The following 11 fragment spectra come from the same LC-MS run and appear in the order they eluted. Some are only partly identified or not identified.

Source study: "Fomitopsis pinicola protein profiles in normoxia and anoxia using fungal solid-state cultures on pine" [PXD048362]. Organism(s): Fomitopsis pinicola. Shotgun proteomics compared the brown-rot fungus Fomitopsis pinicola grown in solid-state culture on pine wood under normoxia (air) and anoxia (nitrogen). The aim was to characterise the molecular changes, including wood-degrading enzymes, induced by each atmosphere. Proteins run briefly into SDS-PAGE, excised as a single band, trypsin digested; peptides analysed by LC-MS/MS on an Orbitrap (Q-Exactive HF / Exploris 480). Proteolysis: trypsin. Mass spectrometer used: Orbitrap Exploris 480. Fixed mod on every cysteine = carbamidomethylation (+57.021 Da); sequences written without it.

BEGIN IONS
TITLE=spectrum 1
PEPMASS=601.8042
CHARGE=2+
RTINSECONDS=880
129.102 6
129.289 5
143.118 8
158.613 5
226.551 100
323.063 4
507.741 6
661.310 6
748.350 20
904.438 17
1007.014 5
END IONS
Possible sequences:
#1 VAQGVSGDVQDK [probable]
Monoisotopic mass: 1201.5939 Da
Bond coverage: 3 of 11
Neutral mass: 1201.594 Da
Matched peaks:
- 129.102: y1-H2O
- 143.118: a2
- 507.741: y10-H2O^2
- 661.310: y6
- 748.350: y7
- 904.438: y9

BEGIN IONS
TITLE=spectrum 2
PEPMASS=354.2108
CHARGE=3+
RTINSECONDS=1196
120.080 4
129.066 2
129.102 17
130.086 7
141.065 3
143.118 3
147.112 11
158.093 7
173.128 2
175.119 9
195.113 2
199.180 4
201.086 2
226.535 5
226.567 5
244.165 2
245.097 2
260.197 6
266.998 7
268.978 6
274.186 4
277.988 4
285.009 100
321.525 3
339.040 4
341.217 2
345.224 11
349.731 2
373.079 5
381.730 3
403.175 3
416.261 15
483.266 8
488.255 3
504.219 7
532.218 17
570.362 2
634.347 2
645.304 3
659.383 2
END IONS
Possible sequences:
#1 NALKM(ox)NLIK [probable]
Monoisotopic mass: 1059.6111 Da
Bond coverage: 4 of 8
Neutral mass: 1059.611 Da
Matched peaks:
- 129.102: y1-H2O
- 130.086: y1-NH3
- 147.112: y1
- 158.093: a2
- 244.165: y4^2
- 260.197: y2
- 349.731: y6-CH4SO^2
- 381.730: y6^2
- 570.362: y5-CH4SO
Probable co-eluting peptide: MRDEIAAVR/3 at m/z 354.19, with y1 175.119, y2 274.186, y3 345.224, b3 403.175, y4 416.261, b4 532.218, b5 645.304

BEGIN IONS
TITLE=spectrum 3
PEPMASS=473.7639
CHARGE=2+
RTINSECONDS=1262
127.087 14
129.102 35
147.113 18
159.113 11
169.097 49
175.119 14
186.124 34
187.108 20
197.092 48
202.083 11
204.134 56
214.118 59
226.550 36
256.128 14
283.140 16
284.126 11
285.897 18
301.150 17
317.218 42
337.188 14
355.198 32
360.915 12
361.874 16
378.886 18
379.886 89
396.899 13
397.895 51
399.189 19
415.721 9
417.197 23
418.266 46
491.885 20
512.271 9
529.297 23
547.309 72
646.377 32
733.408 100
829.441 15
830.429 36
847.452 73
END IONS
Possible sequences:
#1 VNSVETLGK [secure]
Monoisotopic mass: 945.5131 Da
Bond coverage: 8 of 8
Protein: Pyruvate kinase (FOMPIDRAFT_87594, S8EID1)
Position in protein: 55-63
Neutral mass: 945.513 Da
Matched peaks:
- 129.102: y1-H2O
- 147.113: y1
- 186.124: a2
- 187.108: y2-NH3
- 197.092: b2-NH3
- 202.083: internal NS
- 204.134: y2
- 214.118: b2
- 283.140: b3-H2O
- 284.126: b3-NH3
- 301.150: b3
- 317.218: y3
- 417.197: internal SVET
- 418.266: y4
- 529.297: y5-H2O
- 547.309: y5
- 646.377: y6
- 733.408: y7
- 829.441: y8-H2O
- 830.429: y8-NH3
- 847.452: y8

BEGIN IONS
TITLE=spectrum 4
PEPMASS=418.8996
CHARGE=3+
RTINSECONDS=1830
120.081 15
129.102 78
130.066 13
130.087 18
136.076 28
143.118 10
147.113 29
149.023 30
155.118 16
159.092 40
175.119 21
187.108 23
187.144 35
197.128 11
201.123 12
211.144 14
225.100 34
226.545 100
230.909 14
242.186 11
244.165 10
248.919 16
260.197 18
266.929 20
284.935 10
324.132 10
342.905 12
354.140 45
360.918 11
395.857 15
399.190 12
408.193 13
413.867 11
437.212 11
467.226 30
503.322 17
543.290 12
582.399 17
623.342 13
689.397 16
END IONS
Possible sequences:
#1 SHELVWDKIK [secure]
Monoisotopic mass: 1253.6768 Da
Bond coverage: 7 of 9
Protein: UTP--glucose-1-phosphate uridylyltransferase (FOMPIDRAFT_1160135, S8EHB2)
Position in protein: 78-87
Neutral mass: 1253.677 Da
Matched peaks:
- 129.102: y1-H2O
- 130.087: y1-NH3
- 147.113: y1
- 159.092: W immonium
- 225.100: b2
- 242.186: y2-H2O
- 260.197: y2
- 354.140: b3
- 467.226: b4
- 503.322: y4
- 543.290: internal WDKI
- 689.397: y5

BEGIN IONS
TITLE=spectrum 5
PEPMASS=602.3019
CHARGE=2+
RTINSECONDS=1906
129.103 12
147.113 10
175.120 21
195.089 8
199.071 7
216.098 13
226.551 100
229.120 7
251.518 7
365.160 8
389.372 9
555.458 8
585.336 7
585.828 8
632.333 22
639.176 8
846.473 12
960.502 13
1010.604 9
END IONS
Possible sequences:
#1 NENTLQDTLR [probable]
Monoisotopic mass: 1202.5891 Da
Bond coverage: 4 of 9
Neutral mass: 1202.589 Da
Matched peaks:
- 175.120: y1
- 216.098: a2
- 632.333: y5
- 846.473: y7
- 960.502: y8

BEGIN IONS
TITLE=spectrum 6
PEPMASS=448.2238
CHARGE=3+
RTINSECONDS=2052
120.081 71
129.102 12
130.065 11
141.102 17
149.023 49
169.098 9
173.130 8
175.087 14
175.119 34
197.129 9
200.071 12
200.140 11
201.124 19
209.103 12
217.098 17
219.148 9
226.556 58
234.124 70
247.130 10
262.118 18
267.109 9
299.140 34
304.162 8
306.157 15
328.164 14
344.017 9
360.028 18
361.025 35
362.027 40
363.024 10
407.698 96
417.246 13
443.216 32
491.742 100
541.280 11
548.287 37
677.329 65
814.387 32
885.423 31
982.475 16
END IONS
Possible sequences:
#1 NFVPAHEMIER [secure]
Monoisotopic mass: 1341.6500 Da
Bond coverage: 9 of 10
Neutral mass: 1341.650 Da
Matched peaks:
- 120.081: F immonium
- 141.102: internal PA-CO
- 169.098: internal PA
- 175.119: y1
- 197.129: internal VP
- 209.103: internal AH
- 234.124: a2
- 262.118: b2
- 267.109: internal HE
- 304.162: y2
- 306.157: internal PAH
- 328.164: y8^3
- 407.698: y6^2
- 417.246: y3
- 443.216: y7^2
- 491.742: y8^2
- 541.280: y9^2
- 548.287: y4
- 677.329: y5
- 814.387: y6
- 885.423: y7
- 982.475: y8

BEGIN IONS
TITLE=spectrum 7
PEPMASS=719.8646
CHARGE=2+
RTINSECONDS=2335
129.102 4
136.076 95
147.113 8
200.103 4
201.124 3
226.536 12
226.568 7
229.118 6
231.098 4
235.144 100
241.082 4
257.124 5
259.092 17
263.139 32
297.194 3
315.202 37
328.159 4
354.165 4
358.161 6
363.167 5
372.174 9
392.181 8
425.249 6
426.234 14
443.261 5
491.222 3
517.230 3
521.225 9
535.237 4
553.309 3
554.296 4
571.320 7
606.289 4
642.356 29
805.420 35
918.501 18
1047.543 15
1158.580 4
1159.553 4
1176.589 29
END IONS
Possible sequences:
#1 YVEELYAQQPAK [secure]
Monoisotopic mass: 1437.7140 Da
Bond coverage: 9 of 11
Protein: Multifunctional fusion protein (FOMPIDRAFT_1060130, S8E819)
Position in protein: 159-170
Neutral mass: 1437.715 Da
Matched peaks:
- 129.102: y1-H2O
- 136.076: Y immonium
- 147.113: y1
- 200.103: internal AQ
- 201.124: y2-NH3
- 229.118: internal VE
- 231.098: internal EE-CO
- 235.144: a2
- 241.082: internal EE-H2O
- 257.124: internal QQ
- 259.092: internal EE
- 263.139: b2
- 297.194: y3-H2O
- 315.202: y3
- 328.159: internal AQQ
- 354.165: internal EEL-H2O
- 358.161: internal VEE
- 363.167: internal YAQ
- 372.174: internal EEL
- 392.181: b3
- 425.249: y4-H2O
- 426.234: y4-NH3
- 443.261: y4
- 491.222: internal YAQQ
- 521.225: b4
- 535.237: internal EELY
- 554.296: y5-NH3
- 571.320: y5
- 642.356: y6
- 805.420: y7
- 918.501: y8
- 1047.543: y9
- 1158.580: y10-H2O
- 1159.553: y10-NH3
- 1176.589: y10

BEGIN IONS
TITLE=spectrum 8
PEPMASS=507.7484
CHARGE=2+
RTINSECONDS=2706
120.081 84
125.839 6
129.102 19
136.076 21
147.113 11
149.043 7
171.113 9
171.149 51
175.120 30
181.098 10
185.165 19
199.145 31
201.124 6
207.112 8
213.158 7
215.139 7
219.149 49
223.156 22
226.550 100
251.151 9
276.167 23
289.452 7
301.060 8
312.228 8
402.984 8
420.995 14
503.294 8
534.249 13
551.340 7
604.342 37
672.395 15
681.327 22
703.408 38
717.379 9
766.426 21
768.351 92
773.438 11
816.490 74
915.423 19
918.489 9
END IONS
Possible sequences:
#1 VFSFEETR [secure]
Monoisotopic mass: 1013.4818 Da
Bond coverage: 6 of 7
Protein: NAD-binding protein (FOMPIDRAFT_160885, S8DT83)
Position in protein: 317-324
Neutral mass: 1013.482 Da
Matched peaks:
- 120.081: F immonium
- 175.120: y1
- 219.149: a2
- 276.167: y2
- 534.249: y4
- 681.327: y5
- 768.351: y6
- 915.423: y7
Probable co-eluting peptide: VVIVTNLTR/2 at m/z 507.82, with b2 199.145, b3 312.228, y4 503.294, y5 604.342, y6 703.408, y7 816.490

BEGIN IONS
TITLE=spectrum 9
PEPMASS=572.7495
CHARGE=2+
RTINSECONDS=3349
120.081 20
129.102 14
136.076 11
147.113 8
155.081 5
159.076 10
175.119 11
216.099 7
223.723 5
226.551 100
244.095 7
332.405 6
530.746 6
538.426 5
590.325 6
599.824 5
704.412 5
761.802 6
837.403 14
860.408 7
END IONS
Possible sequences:
#1 NEGPM(ox)FMFR [uncertain]
#2 NEGPMFM(ox)FR [uncertain]
Neutral mass: 1143.484 Da
Matched peaks under the best match:
- 120.081: F immonium
- 175.119: y1
- 216.099: a2
- 244.095: b2
- 837.403: y7-CH4SO

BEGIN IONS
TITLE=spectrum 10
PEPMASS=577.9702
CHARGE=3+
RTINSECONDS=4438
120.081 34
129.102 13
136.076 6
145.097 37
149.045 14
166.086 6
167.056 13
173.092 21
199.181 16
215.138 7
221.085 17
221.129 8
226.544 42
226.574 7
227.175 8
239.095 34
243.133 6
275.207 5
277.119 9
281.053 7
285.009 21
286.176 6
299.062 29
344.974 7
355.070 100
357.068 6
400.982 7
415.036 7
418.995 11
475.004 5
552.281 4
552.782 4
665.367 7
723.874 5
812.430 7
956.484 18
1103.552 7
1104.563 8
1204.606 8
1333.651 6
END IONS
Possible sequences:
#1 TAILETFGSFDQFKK [secure]
Monoisotopic mass: 1730.8879 Da
Bond coverage: 9 of 14
Protein: Superoxide dismutase (FOMPIDRAFT_1025222, S8F5D8)
Position in protein: 102-116
Neutral mass: 1730.889 Da
Matched peaks:
- 120.081: F immonium
- 129.102: y1-H2O
- 145.097: a2
- 173.092: b2
- 275.207: y2
- 286.176: b3
- 552.281: y9^2
- 552.782: y9^2 M+1
- 665.367: y5
- 723.874: y12^2
- 812.430: y6
- 956.484: y8
- 1103.552: y9
- 1104.563: y9 M+1
- 1204.606: y10
- 1333.651: y11

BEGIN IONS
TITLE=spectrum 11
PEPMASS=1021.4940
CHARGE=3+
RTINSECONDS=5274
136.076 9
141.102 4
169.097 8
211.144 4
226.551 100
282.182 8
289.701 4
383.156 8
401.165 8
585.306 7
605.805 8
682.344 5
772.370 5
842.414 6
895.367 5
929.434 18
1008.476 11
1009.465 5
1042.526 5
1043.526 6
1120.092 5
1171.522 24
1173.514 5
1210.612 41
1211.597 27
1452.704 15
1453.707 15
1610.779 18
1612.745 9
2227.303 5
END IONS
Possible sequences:
#1 KSDSFQSDIYPLAPSSEPALSAGEFFSGK [probable]
Monoisotopic mass: 3061.4557 Da
Bond coverage: 9 of 28
Protein: Coronin (FOMPIDRAFT_1026006, S8DUH9)
Position in protein: 367-395
Neutral mass: 3061.460 Da
Matched peaks:
- 136.076: Y immonium
- 141.102: internal AP-CO
- 169.097: internal AP
- 211.144: internal PL
- 282.182: internal PLA
- 401.165: b4-NH3
- 585.306: y5
- 605.805: y12^2
- 842.414: y8
- 895.367: b8
- 929.434: y9
- 1008.476: b9
- 1042.526: y10
- 1043.526: y10 M+1
- 1171.522: b10
- 1210.612: y12
- 1452.704: b13
- 1453.707: b13 M+1
- 1610.779: y16